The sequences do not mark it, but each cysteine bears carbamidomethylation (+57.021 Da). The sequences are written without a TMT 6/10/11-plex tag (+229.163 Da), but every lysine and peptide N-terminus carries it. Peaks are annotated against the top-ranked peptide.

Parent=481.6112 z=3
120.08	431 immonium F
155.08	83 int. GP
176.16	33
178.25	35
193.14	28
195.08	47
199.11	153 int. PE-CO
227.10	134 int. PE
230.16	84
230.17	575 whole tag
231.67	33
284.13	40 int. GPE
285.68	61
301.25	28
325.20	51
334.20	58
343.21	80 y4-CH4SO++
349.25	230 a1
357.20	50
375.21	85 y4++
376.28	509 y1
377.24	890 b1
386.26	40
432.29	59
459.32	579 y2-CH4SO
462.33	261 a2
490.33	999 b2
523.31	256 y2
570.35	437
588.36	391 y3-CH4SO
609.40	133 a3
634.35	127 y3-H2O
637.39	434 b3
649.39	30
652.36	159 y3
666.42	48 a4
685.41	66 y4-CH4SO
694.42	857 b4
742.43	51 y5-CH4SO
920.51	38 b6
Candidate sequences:
- FIFGPEM(ox)K [confident, 99%]
Mods: oxidation on M7; Theoretical neutral mass: 1441.8045 Da; Precursor mass error: +5.0 ppm; Explained intensity: 88%; Bonds covered: 7 of 7; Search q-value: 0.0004; From protein: Glutamine--scyllo-inositol transaminase (Dhaf_4493, B8FWJ6); Species: Desulfitobacterium hafniense

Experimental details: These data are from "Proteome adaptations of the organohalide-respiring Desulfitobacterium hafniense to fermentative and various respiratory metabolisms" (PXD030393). Species: Desulfitobacterium hafniense DCB-2. The sample: strain: DCB-2; material: cells; extract: OFF-Gel peptide fraction; fraction: 06. The digestion used trypsin. The spectra come from Orbitrap Fusion Lumos, and fragmentation was by HCD.